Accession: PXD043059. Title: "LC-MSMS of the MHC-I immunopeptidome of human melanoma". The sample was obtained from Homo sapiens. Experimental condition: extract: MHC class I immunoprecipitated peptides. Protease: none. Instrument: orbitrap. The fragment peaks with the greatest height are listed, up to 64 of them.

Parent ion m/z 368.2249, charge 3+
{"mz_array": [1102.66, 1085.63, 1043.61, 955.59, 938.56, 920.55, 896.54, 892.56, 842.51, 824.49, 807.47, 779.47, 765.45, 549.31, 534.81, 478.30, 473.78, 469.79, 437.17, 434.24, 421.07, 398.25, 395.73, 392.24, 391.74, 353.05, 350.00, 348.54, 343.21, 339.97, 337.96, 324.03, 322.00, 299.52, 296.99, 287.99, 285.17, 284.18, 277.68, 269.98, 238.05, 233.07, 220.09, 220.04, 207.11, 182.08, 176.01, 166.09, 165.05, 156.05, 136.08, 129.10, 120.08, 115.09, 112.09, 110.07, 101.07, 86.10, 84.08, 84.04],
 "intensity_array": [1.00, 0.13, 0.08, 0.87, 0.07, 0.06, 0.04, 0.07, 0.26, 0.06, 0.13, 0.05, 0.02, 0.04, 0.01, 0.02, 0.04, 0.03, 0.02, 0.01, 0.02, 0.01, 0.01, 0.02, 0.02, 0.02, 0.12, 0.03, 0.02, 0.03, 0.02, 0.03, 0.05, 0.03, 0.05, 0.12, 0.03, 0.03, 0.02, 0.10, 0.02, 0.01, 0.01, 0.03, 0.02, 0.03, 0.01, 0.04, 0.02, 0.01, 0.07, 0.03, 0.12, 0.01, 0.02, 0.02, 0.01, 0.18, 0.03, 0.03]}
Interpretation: RQLRNRLF
Confidence in the match: 99%
Modifications: none
Theoretical neutral mass: 1101.6519 Da
Precursor error: +0.8 ppm
Bond coverage: 6 of 7
Source protein: Renin receptor (ATP6AP2, O75787)
Taxon: Homo sapiens
Precursor neutral mass: 1101.653 Da
Residues the ladder does not order: N5-R6
Marked peaks: 84.04 = immonium Q-NH3; 86.10 = immonium L/I; 101.07 = immonium Q; 112.09 = immonium R-NH3; 120.08 = immonium F; 166.09 = y1; 277.68 = b4++; 285.17 = b2; 398.25 = b3; 473.78 = y7++; 549.31 = y4; 807.47 = b6-NH3; 824.49 = b6; 920.55 = b7-NH3; 1102.66 = precursor